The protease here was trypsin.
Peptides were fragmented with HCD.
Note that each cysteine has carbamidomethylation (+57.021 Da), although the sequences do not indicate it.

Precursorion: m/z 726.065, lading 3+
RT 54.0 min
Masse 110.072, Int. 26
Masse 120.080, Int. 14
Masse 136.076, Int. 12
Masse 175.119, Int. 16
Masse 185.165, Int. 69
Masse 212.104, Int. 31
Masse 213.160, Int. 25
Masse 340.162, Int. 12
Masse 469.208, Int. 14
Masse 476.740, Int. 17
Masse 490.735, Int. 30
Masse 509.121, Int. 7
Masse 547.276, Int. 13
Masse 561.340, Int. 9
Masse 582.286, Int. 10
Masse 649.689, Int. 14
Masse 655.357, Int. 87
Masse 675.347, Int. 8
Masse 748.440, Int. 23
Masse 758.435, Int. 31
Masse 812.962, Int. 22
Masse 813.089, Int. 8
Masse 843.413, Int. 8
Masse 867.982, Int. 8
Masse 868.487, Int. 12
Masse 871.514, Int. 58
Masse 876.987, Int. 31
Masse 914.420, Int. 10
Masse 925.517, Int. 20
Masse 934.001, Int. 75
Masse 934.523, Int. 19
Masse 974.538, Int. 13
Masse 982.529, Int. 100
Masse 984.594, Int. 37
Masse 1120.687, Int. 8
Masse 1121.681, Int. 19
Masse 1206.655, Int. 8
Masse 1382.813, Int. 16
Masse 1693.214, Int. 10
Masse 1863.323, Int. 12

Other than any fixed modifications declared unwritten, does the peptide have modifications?
No modification to report.

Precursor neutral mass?
2175.173 Da, found by subtracting 1.00728 from the m/z and multiplying the difference by 3.

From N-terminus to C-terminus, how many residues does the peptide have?
The peptide is 18 residues long.

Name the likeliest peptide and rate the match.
{"LVPNQEINFHLLGNLWLR": 0.90}

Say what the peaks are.
982.529	y16++
655.357	y16+++
934.001	y15++
185.165	a2+
871.514	y7+
984.594	y8+
758.435	y6+
212.104	int(PN)
876.987	y14++
110.072	Imm-H
213.160	b2+
748.440	y12++
812.962	y13++
175.119	y1+
469.208	int(PNQE)
120.080	Imm-F
868.487	y14-H2O++ isotope
340.162	int(PNQ)
582.286	int(PNQEI)
561.340	y9++
867.982	y14-H2O++